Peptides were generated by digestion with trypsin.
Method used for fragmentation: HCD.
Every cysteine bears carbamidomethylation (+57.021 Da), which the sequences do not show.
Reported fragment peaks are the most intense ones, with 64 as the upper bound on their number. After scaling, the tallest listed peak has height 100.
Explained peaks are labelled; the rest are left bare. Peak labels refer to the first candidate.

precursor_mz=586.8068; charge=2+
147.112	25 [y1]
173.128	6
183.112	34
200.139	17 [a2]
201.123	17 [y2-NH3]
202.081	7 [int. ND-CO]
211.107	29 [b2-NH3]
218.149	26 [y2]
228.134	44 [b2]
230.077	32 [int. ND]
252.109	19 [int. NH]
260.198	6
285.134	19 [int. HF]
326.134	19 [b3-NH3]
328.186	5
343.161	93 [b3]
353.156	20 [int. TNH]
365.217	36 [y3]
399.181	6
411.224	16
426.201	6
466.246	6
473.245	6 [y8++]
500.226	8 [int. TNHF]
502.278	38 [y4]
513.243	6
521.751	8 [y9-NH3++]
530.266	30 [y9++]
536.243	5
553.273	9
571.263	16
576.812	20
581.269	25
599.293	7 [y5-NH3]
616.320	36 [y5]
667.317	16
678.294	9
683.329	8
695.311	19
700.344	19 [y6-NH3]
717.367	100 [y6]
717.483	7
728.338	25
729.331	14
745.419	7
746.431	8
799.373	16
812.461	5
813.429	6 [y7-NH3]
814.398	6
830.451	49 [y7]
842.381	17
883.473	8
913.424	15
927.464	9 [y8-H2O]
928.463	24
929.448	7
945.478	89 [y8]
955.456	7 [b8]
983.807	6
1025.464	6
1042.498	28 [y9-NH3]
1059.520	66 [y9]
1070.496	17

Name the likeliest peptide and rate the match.
INDLTNHFAK
Posterior probability: 99%